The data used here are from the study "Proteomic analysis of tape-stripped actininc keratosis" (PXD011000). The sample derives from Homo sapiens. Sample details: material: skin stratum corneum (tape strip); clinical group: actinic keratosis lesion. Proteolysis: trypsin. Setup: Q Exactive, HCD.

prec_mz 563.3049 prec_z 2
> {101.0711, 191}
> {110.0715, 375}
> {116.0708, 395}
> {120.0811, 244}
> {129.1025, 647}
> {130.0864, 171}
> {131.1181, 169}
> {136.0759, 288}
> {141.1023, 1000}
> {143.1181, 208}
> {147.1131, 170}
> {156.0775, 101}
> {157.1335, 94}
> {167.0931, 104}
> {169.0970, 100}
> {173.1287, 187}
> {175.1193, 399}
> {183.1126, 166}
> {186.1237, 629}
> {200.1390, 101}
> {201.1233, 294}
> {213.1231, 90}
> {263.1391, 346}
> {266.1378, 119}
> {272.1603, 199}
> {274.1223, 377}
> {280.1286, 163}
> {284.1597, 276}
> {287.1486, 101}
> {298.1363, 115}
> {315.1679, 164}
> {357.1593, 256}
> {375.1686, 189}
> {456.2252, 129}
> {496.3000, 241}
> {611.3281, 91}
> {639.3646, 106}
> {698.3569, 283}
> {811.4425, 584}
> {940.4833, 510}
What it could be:
  [+57.0215]-KELSDIAHR: medium
  K[+57.0215]ELSDIAHR: very low
The doubt is over which residue is modified.
Species: Homo sapiens; Measured neutral mass: 1124.595 Da
Peak annotations under the best match:
* 175.1193 = y1
* 496.3000 = y4
* 611.3281 = y5
* 698.3569 = y6
* 811.4425 = y7
* 940.4833 = y8
* 186.1237 = b1
* 315.1679 = b2
* 298.1363 = b2-NH3
* 110.0715 = imm. H